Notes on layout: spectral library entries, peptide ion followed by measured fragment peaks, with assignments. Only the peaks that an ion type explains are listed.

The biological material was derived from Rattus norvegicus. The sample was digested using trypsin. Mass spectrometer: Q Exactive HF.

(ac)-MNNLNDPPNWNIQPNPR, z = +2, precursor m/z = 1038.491
146.063 (4%) (a1)
174.058 (6%) (b1)
175.119 (3%) (y1)
201.098 (3%) (NN-CO internal)
212.103 (3%) (PN internal)
229.093 (11%) (NN internal)
255.145 (4%) (y2-NH3)
272.172 (8%) (y2)
288.101 (4%) (b2)
309.156 (4%) (PPN internal)
374.149 (3%) (a3)
385.118 (2%) (b3-NH3)
402.144 (11%) (b3)
483.267 (31%) (y4)
495.235 (3%) (PPNW internal)
515.228 (4%) (b4)
594.299 (3%) (y5-NH3)
609.278 (4%) (PPNWN internal)
611.326 (14%) (y5)
722.362 (6%) (PPNWNI internal)
724.410 (6%) (y6)
838.453 (12%) (y7)
1024.533 (8%) (y8)
1138.577 (5%) (y9)
1218.601 (2%) (y10-NH3)
1235.628 (17%) (y10)
1315.655 (10%) (y11-NH3)
1332.681 (100%) (y11)
1447.708 (4%) (y12)
1561.751 (5%) (y13)
Estimated confidence: almost certain

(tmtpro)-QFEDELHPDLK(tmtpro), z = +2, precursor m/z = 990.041
110.071 (5%) (immonium H)
305.214 (8%) (intact tag)
433.273 (14%) (b1)
451.320 (14%) (y1)
564.404 (26%) (y2)
580.341 (5%) (b2)
679.431 (6%) (y3)
709.384 (7%) (b3)
776.483 (100%) (y4)
824.411 (23%) (b4)
895.532 (6%) (y5-H2O)
913.542 (16%) (y5)
925.458 (5%) (a5)
953.453 (38%) (b5)
981.034 (4%) (p-H2O²⁺)
1026.627 (7%) (y6)
1038.542 (8%) (a6)
1066.537 (50%) (b6)
1155.668 (8%) (y7)
1175.601 (20%) (a7)
1203.596 (46%) (b7)
1270.697 (5%) (y8)
1415.676 (18%) (b9)
1528.760 (5%) (b10)
1546.803 (8%) (y10)
Estimated confidence: almost certain